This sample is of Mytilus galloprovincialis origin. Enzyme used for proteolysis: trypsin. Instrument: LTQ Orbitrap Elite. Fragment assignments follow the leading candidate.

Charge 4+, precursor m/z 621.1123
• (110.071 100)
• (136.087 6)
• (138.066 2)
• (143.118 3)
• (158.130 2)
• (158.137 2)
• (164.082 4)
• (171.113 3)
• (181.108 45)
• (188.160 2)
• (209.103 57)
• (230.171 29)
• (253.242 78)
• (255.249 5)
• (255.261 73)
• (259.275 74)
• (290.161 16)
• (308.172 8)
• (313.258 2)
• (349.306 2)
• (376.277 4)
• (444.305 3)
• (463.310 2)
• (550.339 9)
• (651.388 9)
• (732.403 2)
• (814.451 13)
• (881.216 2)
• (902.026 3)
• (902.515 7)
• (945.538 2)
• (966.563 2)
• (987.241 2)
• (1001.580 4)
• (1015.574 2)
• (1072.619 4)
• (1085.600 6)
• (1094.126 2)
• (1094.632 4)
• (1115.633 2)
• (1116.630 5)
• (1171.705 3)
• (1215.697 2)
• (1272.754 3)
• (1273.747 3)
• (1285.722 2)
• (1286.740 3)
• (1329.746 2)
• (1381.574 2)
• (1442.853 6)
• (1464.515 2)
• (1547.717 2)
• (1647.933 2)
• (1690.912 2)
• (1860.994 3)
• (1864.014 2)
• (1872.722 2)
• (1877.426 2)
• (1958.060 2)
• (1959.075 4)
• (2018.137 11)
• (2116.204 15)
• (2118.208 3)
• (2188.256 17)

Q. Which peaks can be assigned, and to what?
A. 376.277: y1 +K[+229.1629]; 463.310: y2 +S; 550.339: y3 +S; 651.388: y4 +T; 814.451: y5 +Y; 1171.705: y6 +K[+229.1629]; 1272.754: y7 +T; 1442.853: y9 +AV; 209.103: b2 +HA; 308.172: b3 +V; 290.161: b3-H2O; 181.108: a2; 110.071: immonium H; 230.171: intact tag; 1273.747: y7 isotope

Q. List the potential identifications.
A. HAVSEGTK[+229.1629]AVTK[+229.1629]YTSSK[+229.1629]
Probability: 0.99

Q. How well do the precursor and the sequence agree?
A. The calculated m/z comes out at 621.1125, for an error of -0.3 ppm.